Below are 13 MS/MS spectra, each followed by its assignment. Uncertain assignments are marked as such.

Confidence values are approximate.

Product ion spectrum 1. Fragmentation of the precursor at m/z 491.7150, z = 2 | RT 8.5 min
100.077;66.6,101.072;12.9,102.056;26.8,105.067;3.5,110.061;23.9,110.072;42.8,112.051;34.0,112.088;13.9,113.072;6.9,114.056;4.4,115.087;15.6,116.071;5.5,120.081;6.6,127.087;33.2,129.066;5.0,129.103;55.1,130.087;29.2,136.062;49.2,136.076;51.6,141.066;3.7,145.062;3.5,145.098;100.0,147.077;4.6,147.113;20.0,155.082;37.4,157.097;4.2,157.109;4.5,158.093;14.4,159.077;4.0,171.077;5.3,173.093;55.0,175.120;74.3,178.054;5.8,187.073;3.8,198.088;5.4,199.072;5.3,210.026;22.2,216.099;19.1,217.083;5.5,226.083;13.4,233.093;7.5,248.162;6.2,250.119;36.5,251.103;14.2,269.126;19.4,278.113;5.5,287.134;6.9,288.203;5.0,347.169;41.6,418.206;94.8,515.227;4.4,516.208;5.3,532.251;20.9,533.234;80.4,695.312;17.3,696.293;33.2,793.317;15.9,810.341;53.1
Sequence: ATNYN[Deamidated]AGDR
Certainty: near certain
Peak assignments: int(AG-CO) (101.072) | immonium R-NH3 (112.088) | int(AG) (129.066) | immonium Y (136.076) | a2 (145.098) | b2-H2O (155.082) | y1-H2O (157.109) | y1-NH3 (158.093) | int(N[Deamidated]A-CO) (159.077) | b2 (173.093) | y1 (175.120) | int(N[Deamidated]A) (187.073) | int(TN-H2O) (198.088) | int(TN) (216.099) | int(NY-CO) (250.119) | b3-H2O (269.126) | int(NY) (278.113) | b3 (287.134) | y3 (347.169) | y4 (418.206) | y5-H2O (515.227) | y5-NH3 (516.208) | y5 (533.234) | y6 (696.293) | y7-NH3 (793.317) | y7 (810.341)

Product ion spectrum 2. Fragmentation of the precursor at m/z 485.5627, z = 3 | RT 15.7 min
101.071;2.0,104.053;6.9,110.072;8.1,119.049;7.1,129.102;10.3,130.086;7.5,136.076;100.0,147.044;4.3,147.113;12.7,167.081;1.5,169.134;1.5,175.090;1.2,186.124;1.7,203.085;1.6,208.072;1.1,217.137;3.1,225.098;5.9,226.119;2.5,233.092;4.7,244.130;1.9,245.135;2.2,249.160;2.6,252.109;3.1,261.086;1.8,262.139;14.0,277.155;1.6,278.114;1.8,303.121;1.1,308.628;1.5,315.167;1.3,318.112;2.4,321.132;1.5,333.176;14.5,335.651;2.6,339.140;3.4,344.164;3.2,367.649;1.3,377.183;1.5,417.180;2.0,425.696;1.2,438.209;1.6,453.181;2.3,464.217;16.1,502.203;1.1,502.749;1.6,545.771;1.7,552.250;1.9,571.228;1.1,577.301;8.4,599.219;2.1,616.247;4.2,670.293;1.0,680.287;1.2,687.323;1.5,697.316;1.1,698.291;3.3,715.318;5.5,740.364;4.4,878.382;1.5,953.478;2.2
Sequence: YNSHNVYIMADK
Certainty: near certain
Peak assignments: immonium M (104.053) | immonium H (110.072) | y1-H2O (129.102) | y1-NH3 (130.086) | immonium Y (136.076) | y1 (147.113) | int(MA-CO) (175.090) | int(MA) (203.085) | int(SH) (225.098) | y2-H2O (244.130) | int(YI-CO) (249.160) | int(HN) (252.109) | b2-NH3 (261.086) | y2 (262.139) | int(YI) (277.155) | b2 (278.114) | b5^2+ (308.628) | y3-H2O (315.167) | int(MAD) (318.112) | int(NSH-H2O) (321.132) | y3 (333.176) | int(NSH) (339.140) | int(NVY) (377.183) | int(SHNV) (438.209) | int(NSHN) (453.181) | y4 (464.217) | b4 (502.203) | y9^2+ (545.771) | y5 (577.301) | b5-NH3 (599.219) | b5 (616.247) | a6 (687.323) | b6-NH3 (698.291) | b6 (715.318) | y6 (740.364) | b7 (878.382) | y8 (953.478)

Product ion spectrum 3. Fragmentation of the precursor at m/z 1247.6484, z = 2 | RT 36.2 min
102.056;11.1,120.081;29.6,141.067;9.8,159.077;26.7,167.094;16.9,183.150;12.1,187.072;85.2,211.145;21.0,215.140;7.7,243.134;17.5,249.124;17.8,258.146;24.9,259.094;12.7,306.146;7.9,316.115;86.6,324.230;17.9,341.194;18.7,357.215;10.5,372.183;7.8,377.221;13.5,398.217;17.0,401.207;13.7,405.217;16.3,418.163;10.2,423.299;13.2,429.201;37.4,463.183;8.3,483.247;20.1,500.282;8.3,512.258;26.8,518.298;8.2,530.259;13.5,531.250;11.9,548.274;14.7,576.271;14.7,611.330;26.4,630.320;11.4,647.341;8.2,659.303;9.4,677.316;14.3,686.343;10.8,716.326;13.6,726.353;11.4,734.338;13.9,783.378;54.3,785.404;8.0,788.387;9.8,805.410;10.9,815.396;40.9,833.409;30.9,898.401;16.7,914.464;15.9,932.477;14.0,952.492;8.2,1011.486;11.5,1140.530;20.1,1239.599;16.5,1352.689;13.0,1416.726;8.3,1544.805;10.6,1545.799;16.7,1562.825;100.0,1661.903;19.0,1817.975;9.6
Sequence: GEELFTGVVPILVELDGDVNGH[Carbamidomethyl]K
Certainty: likely
Peak assignments: immonium E (102.056) | immonium F (120.081) | a2 (159.077) | int(PI-CO) (183.150) | b2 (187.072) | int(PI) (211.145) | int(EL-CO) (215.140) | int(EL) (243.134) | int(FT) (249.124) | int(TGV) (258.146) | int(EE) (259.094) | int(FTG) (306.146) | b3 (316.115) | int(PIL) (324.230) | y2 (341.194) | int(TGVV) (357.215) | y3 (398.217) | a4 (401.207) | int(FTGV) (405.217) | int(VPIL) (423.299) | b4 (429.201) | y4 (512.258) | a5 (548.274) | b5 (576.271) | y5 (611.330) | b6-H2O (659.303) | b6 (677.316) | b7-H2O (716.326) | y6 (726.353) | b7 (734.338) | y7 (783.378) | a8 (805.410) | b8-H2O (815.396) | b8 (833.409) | y8 (898.401) | b9-H2O (914.464) | b9 (932.477) | y9 (1011.486) | y10 (1140.530) | y11 (1239.599) | y12 (1352.689) | y14-H2O (1544.805) | y14-NH3 (1545.799) | y14 (1562.825) | y15 (1661.903) | y17 (1817.975)

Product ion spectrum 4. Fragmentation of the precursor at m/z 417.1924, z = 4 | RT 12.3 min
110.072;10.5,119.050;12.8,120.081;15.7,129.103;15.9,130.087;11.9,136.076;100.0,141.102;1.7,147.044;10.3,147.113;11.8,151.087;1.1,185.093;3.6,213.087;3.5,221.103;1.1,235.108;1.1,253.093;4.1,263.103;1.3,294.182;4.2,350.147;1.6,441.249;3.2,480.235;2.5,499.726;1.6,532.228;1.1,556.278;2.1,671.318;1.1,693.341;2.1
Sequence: YPDHM[Oxidation]K[Carbamidomethyl]QHDFFK
Certainty: long shot
Close rivals: YPDH[Carbamidomethyl]M[Oxidation]KQHDFFK [long shot]
The peaks do not settle the modification site.
Peak assignments under the best match: immonium H (110.072) | immonium F (120.081) | y1-H2O (129.103) | y1-NH3 (130.087) | immonium Y (136.076) | y1 (147.113) | int(PD-CO) (185.093) | int(PD) (213.087) | int(DF-CO) (235.108) | int(DH) (253.093) | int(DF) (263.103) | y2 (294.182) | int(PDH) (350.147) | y3 (441.249) | y4 (556.278) | y5 (693.341)

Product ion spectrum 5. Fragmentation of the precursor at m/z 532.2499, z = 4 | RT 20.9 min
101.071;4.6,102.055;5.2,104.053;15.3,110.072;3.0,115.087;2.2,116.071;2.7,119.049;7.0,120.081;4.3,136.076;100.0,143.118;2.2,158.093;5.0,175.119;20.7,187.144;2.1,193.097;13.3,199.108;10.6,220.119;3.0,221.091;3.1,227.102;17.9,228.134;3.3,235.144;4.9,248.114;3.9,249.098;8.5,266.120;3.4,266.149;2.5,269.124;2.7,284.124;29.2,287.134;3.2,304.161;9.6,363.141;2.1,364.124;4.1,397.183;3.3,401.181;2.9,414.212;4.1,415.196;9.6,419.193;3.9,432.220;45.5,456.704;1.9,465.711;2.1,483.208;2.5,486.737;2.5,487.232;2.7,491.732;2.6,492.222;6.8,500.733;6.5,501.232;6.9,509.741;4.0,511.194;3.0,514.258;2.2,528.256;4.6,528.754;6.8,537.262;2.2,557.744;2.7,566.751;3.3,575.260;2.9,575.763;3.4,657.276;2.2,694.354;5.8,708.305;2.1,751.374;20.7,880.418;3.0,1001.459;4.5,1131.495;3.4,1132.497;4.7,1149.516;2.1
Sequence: QHDFFK[Carbamidomethyl]SAMPEGYVQER
Certainty: likely
Peak assignments: a1 (101.071) | immonium E (102.055) | immonium M (104.053) | immonium H (110.072) | immonium F (120.081) | immonium Y (136.076) | y1-NH3 (158.093) | y1 (175.119) | int(GY-CO) (193.097) | int(PE-CO) (199.108) | int(GY) (221.091) | int(PE) (227.102) | int(VQ) (228.134) | b2-H2O (248.114) | b2-NH3 (249.098) | y4^2+ (266.149) | int(PEG) (284.124) | y2-NH3 (287.134) | y2 (304.161) | b3-H2O (363.141) | b3-NH3 (364.124) | y3-H2O (414.212) | y3-NH3 (415.196) | y3 (432.220) | b7-NH3^2+ (465.711) | b8-H2O^2+ (500.733) | b8-NH3^2+ (501.232) | b8^2+ (509.741) | b4-NH3 (511.194) | y4-NH3 (514.258) | b9-NH3^2+ (566.751) | b9^2+ (575.260) | b9^2+ iso1 (575.763) | b5-H2O (657.276) | y5 (694.354) | b12-NH3^2+ (708.305) | y6 (751.374) | y7 (880.418) | b8-NH3 (1001.459) | b9-H2O (1131.495) | b9-NH3 (1132.497) | b9 (1149.516)

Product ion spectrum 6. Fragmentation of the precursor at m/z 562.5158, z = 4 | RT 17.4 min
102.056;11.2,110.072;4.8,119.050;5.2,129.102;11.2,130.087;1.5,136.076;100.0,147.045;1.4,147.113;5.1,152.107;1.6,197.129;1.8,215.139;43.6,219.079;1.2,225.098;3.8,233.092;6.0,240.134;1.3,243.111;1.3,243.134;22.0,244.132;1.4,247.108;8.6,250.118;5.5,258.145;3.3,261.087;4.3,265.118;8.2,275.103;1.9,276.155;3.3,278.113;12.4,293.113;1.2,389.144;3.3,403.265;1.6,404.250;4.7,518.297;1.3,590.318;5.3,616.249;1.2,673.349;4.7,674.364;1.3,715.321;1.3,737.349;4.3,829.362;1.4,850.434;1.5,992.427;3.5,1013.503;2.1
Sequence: LEYNYNSHNVYIM[Oxidation]ADKQ[Deamidated]K
Certainty: very likely
Peak assignments: immonium E (102.056) | immonium H (110.072) | y1-H2O (129.102) | y1-NH3 (130.087) | immonium Y (136.076) | y1 (147.113) | a2 (215.139) | int(M[Oxidation]A) (219.079) | int(SH) (225.098) | b2 (243.134) | int(YN-CO) (250.118) | y2-H2O (258.145) | int(EY-CO) (265.118) | int(EY-H2O) (275.103) | y2 (276.155) | int(YN) (278.113) | int(EY) (293.113) | y3 (404.250) | y5 (590.318) | y6-CH4SO (673.349) | y6 (737.349) | b13^2+ (829.362) | y7 (850.434) | y8 (1013.503)

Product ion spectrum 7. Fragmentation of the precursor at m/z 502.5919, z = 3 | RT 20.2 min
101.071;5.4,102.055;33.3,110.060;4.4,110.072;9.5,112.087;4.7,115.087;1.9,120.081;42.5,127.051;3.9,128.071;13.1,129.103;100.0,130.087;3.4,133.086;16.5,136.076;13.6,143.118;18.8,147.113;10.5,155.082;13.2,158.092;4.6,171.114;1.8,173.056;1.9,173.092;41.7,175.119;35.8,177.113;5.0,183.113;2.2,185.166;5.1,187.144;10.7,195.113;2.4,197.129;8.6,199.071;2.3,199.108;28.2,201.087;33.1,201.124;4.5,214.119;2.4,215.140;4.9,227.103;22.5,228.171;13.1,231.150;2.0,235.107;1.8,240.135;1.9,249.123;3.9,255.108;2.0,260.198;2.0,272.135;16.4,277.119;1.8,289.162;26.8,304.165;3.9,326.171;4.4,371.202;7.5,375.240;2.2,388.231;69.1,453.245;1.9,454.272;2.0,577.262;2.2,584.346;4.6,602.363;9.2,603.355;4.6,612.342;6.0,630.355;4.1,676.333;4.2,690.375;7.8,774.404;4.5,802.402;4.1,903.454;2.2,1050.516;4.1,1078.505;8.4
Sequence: AEVK[Formyl]FEGDTLVNR
Certainty: likely
Close rivals: [Formyl]-AEVKFEGDTLVNR [long shot]; AEVKFEGDT[Formyl]LVNR [long shot]
The peaks do not settle the modification site.
Peak assignments under the best match: immonium E (102.055) | immonium R-NH3 (112.087) | immonium F (120.081) | y1-NH3 (158.092) | int(GD) (173.056) | a2 (173.092) | y1 (175.119) | int(TL-CO) (187.144) | int(TL-H2O) (197.129) | b2 (201.087) | int(VN) (214.119) | int(TL) (215.140) | int(FE-CO) (249.123) | y2-NH3 (272.135) | int(FE) (277.119) | y2 (289.162) | int(K[Formyl]F) (304.165) | y3-NH3 (371.202) | y3 (388.231) | y5-H2O (584.346) | y5 (602.363) | y7 (774.404) | y8 (903.454) | y9 (1050.516)

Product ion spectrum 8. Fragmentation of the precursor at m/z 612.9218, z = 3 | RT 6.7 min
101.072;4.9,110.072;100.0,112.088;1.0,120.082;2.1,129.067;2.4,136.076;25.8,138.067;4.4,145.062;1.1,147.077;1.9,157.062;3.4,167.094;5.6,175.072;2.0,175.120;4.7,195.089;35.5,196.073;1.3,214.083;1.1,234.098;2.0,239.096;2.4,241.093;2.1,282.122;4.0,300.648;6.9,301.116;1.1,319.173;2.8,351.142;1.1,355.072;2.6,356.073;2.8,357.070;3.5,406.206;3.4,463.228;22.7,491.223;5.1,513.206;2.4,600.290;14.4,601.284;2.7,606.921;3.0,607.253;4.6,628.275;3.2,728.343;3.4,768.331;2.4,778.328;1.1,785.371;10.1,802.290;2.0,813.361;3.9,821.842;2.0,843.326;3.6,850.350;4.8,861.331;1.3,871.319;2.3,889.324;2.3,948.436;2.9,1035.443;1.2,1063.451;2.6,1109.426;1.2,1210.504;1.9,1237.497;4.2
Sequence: HGSSSGSSSS[Formyl]YGQHGSGSR
Certainty: long shot
Close rivals: HGSSSGS[Formyl]SSSYGQHGSGSR [long shot]; HGSSSGSSS[Formyl]SYGQHGSGSR [long shot]; HGSSSGSS[Formyl]SSYGQHGSGSR [long shot]
The peaks do not settle the modification site.
Peak assignments under the best match: immonium Q (101.072) | immonium H (110.072) | immonium R-NH3 (112.088) | immonium Y (136.076) | int(GS) (145.062) | int(SS-CO) (147.077) | int(SS-H2O) (157.062) | a2 (167.094) | int(SS) (175.072) | y1 (175.120) | b2 (195.089) | b3 (282.122) | y6^2+ (300.648) | y3 (319.173) | b4-H2O (351.142) | y4 (406.206) | y5 (463.228) | b6 (513.206) | y6 (600.290) | p-H2O^3+ (606.921) | p-NH3^3+ (607.253) | y7 (728.343) | y8-NH3 (768.331) | y16^2+ (778.328) | y8 (785.371) | y17^2+ (821.842) | y18^2+ (850.350) | a10 (861.331) | b10-H2O (871.319) | b10 (889.324) | y9 (948.436) | y10 (1063.451) | b12 (1109.426)

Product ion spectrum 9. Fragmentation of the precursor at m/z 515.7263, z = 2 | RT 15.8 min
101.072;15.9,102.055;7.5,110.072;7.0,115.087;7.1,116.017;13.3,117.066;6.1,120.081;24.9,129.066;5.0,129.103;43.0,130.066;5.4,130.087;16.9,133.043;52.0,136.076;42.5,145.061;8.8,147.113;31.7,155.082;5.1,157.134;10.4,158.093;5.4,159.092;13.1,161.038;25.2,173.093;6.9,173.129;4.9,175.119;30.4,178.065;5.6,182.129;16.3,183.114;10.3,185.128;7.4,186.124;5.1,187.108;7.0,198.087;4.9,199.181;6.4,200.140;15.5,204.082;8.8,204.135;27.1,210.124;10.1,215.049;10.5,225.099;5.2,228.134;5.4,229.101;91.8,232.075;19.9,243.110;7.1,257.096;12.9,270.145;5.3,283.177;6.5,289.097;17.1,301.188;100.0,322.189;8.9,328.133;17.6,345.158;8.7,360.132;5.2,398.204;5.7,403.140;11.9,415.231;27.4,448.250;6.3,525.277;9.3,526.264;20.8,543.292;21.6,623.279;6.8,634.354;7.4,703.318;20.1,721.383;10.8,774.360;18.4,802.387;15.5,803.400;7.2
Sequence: C[Pyro-carbamidomethyl]IAC[Carbamidomethyl]QNPGK
Certainty: likely
Peak assignments: immonium Q (101.072) | a1 (116.017) | y1-H2O (129.103) | y1-NH3 (130.087) | immonium C(cam) (133.043) | y1 (147.113) | int(PG) (155.082) | int(IA-CO) (157.134) | int(IA) (185.128) | y2-H2O (186.124) | y2-NH3 (187.108) | int(AC[Carbamidomethyl]-CO) (204.082) | y2 (204.135) | a2 (229.101) | int(AC[Carbamidomethyl]) (232.075) | int(QN) (243.110) | b2 (257.096) | y3-H2O (283.177) | int(C[Carbamidomethyl]Q) (289.097) | y3 (301.188) | b3 (328.133) | int(IAC[Carbamidomethyl]) (345.158) | int(AC[Carbamidomethyl]Q) (360.132) | y4-NH3 (398.204) | int(C[Carbamidomethyl]QN) (403.140) | y4 (415.231) | y5-NH3 (526.264) | y5 (543.292) | y6 (703.318) | y7 (774.360)

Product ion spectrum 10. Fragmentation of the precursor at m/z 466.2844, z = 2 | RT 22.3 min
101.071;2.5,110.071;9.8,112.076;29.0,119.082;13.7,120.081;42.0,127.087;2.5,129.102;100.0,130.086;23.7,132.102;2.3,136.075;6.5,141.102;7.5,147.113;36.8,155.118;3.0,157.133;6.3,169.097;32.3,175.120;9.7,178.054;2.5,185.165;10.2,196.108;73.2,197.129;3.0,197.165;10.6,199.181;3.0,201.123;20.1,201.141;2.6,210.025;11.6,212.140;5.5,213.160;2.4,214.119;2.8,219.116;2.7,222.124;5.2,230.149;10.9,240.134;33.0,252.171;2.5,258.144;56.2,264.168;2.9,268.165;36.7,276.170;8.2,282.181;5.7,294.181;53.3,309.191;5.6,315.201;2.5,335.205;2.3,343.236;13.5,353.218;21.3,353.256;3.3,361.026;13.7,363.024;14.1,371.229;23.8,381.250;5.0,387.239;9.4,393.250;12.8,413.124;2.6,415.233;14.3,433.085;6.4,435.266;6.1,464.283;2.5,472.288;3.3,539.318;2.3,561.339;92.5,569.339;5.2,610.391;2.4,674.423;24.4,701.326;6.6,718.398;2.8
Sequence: [Formyl]-TKIPAVFK
Certainty: toss-up
Close rivals: TK[Formyl]IPAVFK [long shot]; T[Formyl]KIPAVFK [long shot]
The peaks do not settle the modification site.
Peak assignments under the best match: immonium F (120.081) | y1-H2O (129.102) | y1-NH3 (130.086) | int(PA-CO) (141.102) | y1 (147.113) | int(PA) (169.097) | a2 (230.149) | b2-H2O (240.134) | b2 (258.144) | int(PAV) (268.165) | y2-H2O (276.170) | int(IPA) (282.181) | y2 (294.181) | a3 (343.236) | b3-H2O (353.218) | b3 (371.229) | int(IPAV) (381.250) | y3 (393.250) | int(PAVF) (415.233) | y4 (464.283) | b5 (539.318) | y5 (561.339) | y6 (674.423)

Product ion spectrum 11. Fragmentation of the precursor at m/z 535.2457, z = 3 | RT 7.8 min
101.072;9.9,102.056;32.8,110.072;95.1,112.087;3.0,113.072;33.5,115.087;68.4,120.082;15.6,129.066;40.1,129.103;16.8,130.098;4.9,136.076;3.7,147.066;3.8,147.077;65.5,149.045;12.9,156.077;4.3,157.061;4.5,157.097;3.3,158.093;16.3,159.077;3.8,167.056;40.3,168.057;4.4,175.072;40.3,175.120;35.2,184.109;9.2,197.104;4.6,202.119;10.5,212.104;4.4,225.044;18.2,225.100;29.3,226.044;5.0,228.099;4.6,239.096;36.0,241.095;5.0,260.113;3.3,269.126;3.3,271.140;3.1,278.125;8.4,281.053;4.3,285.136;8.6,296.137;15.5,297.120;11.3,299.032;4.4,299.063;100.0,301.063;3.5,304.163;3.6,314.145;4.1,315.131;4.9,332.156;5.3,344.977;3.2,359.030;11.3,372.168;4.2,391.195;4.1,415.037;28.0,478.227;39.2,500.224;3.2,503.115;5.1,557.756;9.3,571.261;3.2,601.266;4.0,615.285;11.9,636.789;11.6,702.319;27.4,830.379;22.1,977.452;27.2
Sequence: SSRASHFQSHSSER picked at isotope +1
Certainty: very likely
Peak assignments: immonium Q (101.072) | immonium E (102.056) | immonium H (110.072) | immonium R-NH3 (112.087) | immonium F (120.082) | a2 (147.077) | b2-H2O (157.061) | y1-NH3 (158.093) | int(AS) (159.077) | b2 (175.072) | y1 (175.120) | int(SH-CO) (197.104) | int(SH) (225.100) | int(ASH-H2O) (278.125) | int(HF) (285.136) | int(ASH) (296.137) | y2 (304.163) | b3-NH3 (314.145) | int(SHF) (372.168) | y3 (391.195) | y4 (478.227) | int(SHFQ) (500.224) | y9^2+ (557.756) | y10^2+ (601.266) | y5 (615.285) | y11^2+ (636.789) | y6 (702.319) | y7 (830.379) | y8 (977.452)

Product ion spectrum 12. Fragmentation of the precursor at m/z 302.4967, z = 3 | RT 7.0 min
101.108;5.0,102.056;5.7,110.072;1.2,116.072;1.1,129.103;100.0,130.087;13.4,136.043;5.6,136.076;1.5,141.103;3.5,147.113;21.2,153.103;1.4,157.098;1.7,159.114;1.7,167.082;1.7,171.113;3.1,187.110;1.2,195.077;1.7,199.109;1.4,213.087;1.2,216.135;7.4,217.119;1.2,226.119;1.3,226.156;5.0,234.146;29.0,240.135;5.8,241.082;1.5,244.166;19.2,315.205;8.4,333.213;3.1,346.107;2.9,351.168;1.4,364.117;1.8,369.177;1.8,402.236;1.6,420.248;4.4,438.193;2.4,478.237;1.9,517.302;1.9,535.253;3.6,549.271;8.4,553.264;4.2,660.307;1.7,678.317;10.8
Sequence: VKEAM[Dioxidation]APK
Certainty: very likely
Peak assignments: immonium K (101.108) | immonium E (102.056) | y1-H2O (129.103) | y1-NH3 (130.087) | y1 (147.113) | y2-H2O (226.156) | y2 (244.166) | y3 (315.205) | int(EAM[Dioxidation]-H2O) (346.107) | int(EAM[Dioxidation]) (364.117) | y4 (478.237) | y5 (549.271) | y6-H2O (660.307) | y6 (678.317)

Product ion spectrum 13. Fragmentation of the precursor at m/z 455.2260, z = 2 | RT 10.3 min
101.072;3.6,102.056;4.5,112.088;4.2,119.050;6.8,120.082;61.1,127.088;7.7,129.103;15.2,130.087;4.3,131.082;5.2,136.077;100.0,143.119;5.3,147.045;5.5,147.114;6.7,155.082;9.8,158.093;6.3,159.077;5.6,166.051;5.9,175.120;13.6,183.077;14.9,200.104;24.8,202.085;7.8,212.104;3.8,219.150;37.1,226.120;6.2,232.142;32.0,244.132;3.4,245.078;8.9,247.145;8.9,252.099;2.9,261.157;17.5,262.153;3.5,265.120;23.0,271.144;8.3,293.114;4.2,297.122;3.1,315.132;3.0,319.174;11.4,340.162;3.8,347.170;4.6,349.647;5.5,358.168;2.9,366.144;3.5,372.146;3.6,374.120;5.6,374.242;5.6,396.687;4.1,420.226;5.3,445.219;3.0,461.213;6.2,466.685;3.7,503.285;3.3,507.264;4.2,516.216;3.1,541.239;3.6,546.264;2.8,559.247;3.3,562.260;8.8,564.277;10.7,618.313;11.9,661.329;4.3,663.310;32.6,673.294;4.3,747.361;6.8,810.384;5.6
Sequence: VFTTNN[Deamidated]GR
Certainty: near certain
Peak assignments: immonium R-NH3 (112.088) | immonium F (120.082) | y1-NH3 (158.093) | y1 (175.120) | a2 (219.150) | y2 (232.142) | b2 (247.145) | y3 (347.170) | y7-H2O^2+ (396.687) | y4 (461.213) | b5-NH3 (546.264) | y5 (562.260) | y6 (663.310) | y7 (810.384)

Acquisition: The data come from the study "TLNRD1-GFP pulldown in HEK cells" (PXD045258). Material from Homo sapiens was analysed. Proteins were subjected to digestion with trypsin. Note that the data were acquired on Orbitrap Fusion Lumos with HCD fragmentation.